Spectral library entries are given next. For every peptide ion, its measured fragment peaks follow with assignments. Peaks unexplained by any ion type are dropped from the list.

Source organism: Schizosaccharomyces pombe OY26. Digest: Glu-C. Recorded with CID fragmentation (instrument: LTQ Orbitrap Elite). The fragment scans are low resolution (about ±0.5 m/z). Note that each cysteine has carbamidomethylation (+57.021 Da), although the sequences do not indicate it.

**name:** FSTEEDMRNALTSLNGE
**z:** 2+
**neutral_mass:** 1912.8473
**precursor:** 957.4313
|m/z (Th)|RelativeIntensity|assignment|
|---:|---:|---:|
|319.0|6|y3|
|414.3|6|y4-H2O|
|415.3|6|y4-NH3|
|432.2|6|y4|
|501.2|10|y5-H2O|
|519.4|14|y5|
|602.3|6|y6-H2O|
|603.2|17|y6-NH3 or y11(2+)|
|620.3|21|y6|
|621.4|5|y6 M+1|
|733.5|16|y7|
|781.0|8|y14-H2O(2+)|
|884.2|22|y16(2+) or b16(2+)|
|996.4|17|b8|
|997.4|9|b8 M+1|
|1074.6|6|y10|
|1110.4|9|b9|
|1181.5|36|b10|
|1182.4|20|b10 M+1|
|1205.6|12|y11|
|1206.8|5|y11 M+1|
|1294.6|100|b11|
|1295.5|55|b11 M+1|
|1320.5|5|y12|
|1377.6|14|b12-H2O|
|1395.6|58|b12|
|1396.6|41|b12 M+1|
|1449.6|5|y13|
|1482.7|14|b13|
|1483.7|14|b13 M+1|
|1595.8|33|b14|
|1596.8|19|b14 M+1|
END
Probability: 0.99

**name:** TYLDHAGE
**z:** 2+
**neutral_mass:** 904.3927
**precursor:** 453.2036
|m/z (Th)|RelativeIntensity|assignment|
|---:|---:|---:|
|136.0|3|imm Y|
|147.9|4|y1|
|205.0|2|y2|
|237.1|74|a2|
|265.1|25|b2|
|378.2|4|b3|
|413.1|4|y4|
|510.1|2|y5-H2O|
|528.2|20|y5|
|529.2|6|y5 M+1|
|623.2|6|y6-H2O|
|624.2|2|y6-H2O M+1|
|641.3|100|y6|
|642.3|25|y6 M+1|
|701.3|2|b6|
|758.4|5|b7|
|759.5|2|b7 M+1|
|804.3|3|y7|
END
Probability: 0.98

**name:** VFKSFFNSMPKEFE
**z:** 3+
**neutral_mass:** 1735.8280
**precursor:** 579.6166
|m/z (Th)|RelativeIntensity|assignment|
|---:|---:|---:|
|470.5|14|b8-H2O(2+)|
|531.0|12|b13(3+)|
|545.1|10|b9(2+)|
|631.3|6|y5-H2O|
|632.5|2|y5-H2O M+1|
|649.4|100|y5|
|650.4|33|y5 M+1|
|722.3|9|b12(2+)|
|746.2|29|y12(2+)|
|756.5|4|b6|
|757.6|2|b6 M+1|
|780.5|7|y6|
|781.5|5|y6 M+1|
|795.4|13|b13(2+)|
|819.7|11|y13(2+)|
|867.4|4|y7|
|870.5|2|b7|
|939.5|4|b8-H2O|
|957.5|9|b8|
|958.6|3|b8 M+1|
|1088.6|2|b9|
END
Probability: 0.99

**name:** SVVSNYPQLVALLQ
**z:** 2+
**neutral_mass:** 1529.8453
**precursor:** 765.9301
|m/z (Th)|RelativeIntensity|assignment|
|---:|---:|---:|
|260.2|10|y2|
|286.2|4|b3|
|444.5|27|y4|
|470.3|4|b5-NH3|
|543.3|11|y5|
|544.3|4|y5 M+1|
|632.3|16|b6-H2O|
|650.2|31|b6|
|875.3|5|b8|
|881.5|100|y8|
|882.5|16|y8 M+1|
|970.5|5|b9-H2O|
|971.6|5|b9-NH3|
|988.5|16|b9|
|1044.6|18|y9|
|1045.7|3|y9 M+1|
|1069.6|7|b10-H2O|
|1070.4|10|b10-NH3|
|1071.3|4|b10-NH3 M+1|
|1087.5|53|b10|
|1158.6|25|y10 or b11|
|1245.7|15|y11|
|1271.8|24|b12|
|1366.9|7|b13-H2O|
|1367.7|9|b13-NH3|
|1384.7|31|b13|
|1385.9|8|b13 M+1|
END
Probability: 0.99

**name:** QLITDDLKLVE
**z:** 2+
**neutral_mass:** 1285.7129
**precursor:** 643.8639
|m/z (Th)|RelativeIntensity|assignment|
|---:|---:|---:|
|214.1|11|a2|
|224.1|16|b2-H2O|
|242.1|19|b2|
|247.1|25|y2|
|337.2|19|b3-H2O|
|338.1|20|b3-NH3|
|355.2|33|b3|
|439.3|20|b4-NH3|
|488.3|27|y4|
|553.3|50|b5-H2O|
|601.4|44|y5|
|686.3|18|b6|
|716.4|49|y6|
|717.6|22|y6 M+1|
|799.4|18|b7|
|831.5|48|y7|
|832.6|16|y7 M+1|
|927.6|17|b8|
|932.5|100|y8|
|933.5|37|y8 M+1|
|1022.6|20|b9-H2O|
|1040.6|21|b9|
|1041.8|13|b9 M+1|
|1045.6|70|y9|
|1046.6|34|y9 M+1|
|1122.6|47|b10-NH3|
|1139.7|19|b10|
END
Probability: 0.99

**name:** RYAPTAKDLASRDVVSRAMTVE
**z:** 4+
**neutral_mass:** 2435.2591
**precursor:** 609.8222
|m/z (Th)|RelativeIntensity|assignment|
|---:|---:|---:|
|391.2|14|b3|
|571.2|14|b5-H2O|
|632.3|19|y11(2+) or a6|
|642.3|9|b6-H2O|
|660.4|37|b6|
|661.4|12|b6 M+1|
|675.5|10|y12(2+)|
|711.0|55|y13(2+)|
|731.1|100|b20(3+)|
|764.1|97|b21(3+) or b14-H2O(2+)|
|767.8|67|y14(2+)|
|771.4|9|b7-NH3|
|793.5|16|y7|
|889.3|23|y16(2+)|
|924.5|10|y17(2+)|
END
Probability: 0.99